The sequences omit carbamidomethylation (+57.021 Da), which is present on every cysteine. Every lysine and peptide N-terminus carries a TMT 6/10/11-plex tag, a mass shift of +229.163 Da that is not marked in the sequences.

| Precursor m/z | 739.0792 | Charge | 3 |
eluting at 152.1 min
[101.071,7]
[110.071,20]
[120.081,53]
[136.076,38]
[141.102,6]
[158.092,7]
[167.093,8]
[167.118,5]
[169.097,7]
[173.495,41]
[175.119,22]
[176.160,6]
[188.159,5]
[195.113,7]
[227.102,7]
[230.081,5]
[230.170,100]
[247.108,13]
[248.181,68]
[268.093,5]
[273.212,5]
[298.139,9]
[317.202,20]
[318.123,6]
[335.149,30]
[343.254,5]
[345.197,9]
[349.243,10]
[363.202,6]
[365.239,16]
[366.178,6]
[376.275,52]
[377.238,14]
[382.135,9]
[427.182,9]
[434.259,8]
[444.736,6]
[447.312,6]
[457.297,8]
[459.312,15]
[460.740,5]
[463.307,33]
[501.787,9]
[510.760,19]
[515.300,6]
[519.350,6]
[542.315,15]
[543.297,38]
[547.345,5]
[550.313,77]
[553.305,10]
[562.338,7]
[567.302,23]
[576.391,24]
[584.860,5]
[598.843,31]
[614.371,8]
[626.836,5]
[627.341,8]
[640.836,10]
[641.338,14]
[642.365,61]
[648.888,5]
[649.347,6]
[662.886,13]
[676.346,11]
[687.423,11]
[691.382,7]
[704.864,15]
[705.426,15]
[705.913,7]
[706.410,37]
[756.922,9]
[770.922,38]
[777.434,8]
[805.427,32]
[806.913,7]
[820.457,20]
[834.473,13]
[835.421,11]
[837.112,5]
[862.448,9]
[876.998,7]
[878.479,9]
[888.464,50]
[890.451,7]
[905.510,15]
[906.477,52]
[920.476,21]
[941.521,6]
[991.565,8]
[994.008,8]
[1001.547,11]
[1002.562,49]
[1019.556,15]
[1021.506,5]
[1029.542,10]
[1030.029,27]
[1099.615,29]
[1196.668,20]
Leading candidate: SPEVYTLPPPAEELSK, near certain
Monoisotopic mass: 2214.2189 Da
Error: -1.4 ppm
Bonds covered: 14 of 15
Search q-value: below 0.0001
Observed mass: 2214.216 Da
Ion assignments: imm(Y) = 136.076, PA-28 internal = 141.102, PP-28 internal = 167.118, PA internal = 169.097, PP internal = 195.113, PE internal = 227.102, tag ion = 230.170, PAE internal = 298.139, b1 = 317.202, PPPA internal = 363.202, y1 = 376.275, PAEE internal = 427.182, y2 = 463.307, y7(2+) = 501.787, a3 = 515.300, b3 = 543.297, y8(2+) = 550.313, y3 = 576.391, y9(2+) = 598.843, a4 = 614.371, b4 = 642.365, y4-18 = 687.423, y4 = 705.426, y11(2+) = 705.913, a5 = 777.434, b5 = 805.427, y5 = 834.473, a6 = 878.479, b6-18 = 888.464, y6 = 905.510, b6 = 906.477, a7 = 991.565, b7-18 = 1001.547, y7 = 1002.562, b7 = 1019.556, y8 = 1099.615, y9 = 1196.668

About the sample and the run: The sample was sourced from Sus scrofa domesticus. The protease here was trypsin. The measurements used Orbitrap Fusion as the mass spectrometer and HCD for fragmentation.